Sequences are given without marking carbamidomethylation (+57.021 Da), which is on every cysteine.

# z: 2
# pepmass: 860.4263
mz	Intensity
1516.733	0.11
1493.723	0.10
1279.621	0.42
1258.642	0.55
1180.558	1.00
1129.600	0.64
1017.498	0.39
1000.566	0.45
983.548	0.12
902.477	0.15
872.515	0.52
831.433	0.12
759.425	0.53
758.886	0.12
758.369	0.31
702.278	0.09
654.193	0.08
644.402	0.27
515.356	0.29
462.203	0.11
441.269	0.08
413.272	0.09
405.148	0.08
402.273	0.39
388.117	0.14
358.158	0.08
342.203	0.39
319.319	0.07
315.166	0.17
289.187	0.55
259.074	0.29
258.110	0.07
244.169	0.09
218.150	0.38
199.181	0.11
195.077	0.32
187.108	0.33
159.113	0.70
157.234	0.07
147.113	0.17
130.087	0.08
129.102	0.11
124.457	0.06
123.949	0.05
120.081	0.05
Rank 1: SVQM[+15.9949]EEQIDELIAAK
Est. probability: 0.99
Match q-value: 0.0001 | Source protein: Protein lava lamp-like (LOC113508037, A0A7E5X0V2) | Taxon: Trichoplusia ni | Observed mass: 1718.838 Da | Order not fixed by the main ion series: S1-V2
Fragment matches:
129.102	y1-H2O
130.087	y1-NH3
147.113	y1
159.113	a2
187.108	b2
218.150	y2
258.110	internal EQ
289.187	y3
315.166	b3
402.273	y4
462.203	b4
515.356	y5
644.402	y6
702.278	b6-H2O
758.369	y13-H2O 2+
759.425	y7
872.515	y8
983.548	y9-NH3
1000.566	y9
1129.600	y10
1258.642	y11
1516.733	y13-NH3

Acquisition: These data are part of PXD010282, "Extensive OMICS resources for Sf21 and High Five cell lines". The study covers Spodoptera frugiperda and Trichoplusia ni. Proteins were proteolysed with trypsin. The peak lists were processed by MaxQuant, which moves fragments of known charge to their 1+ m/z.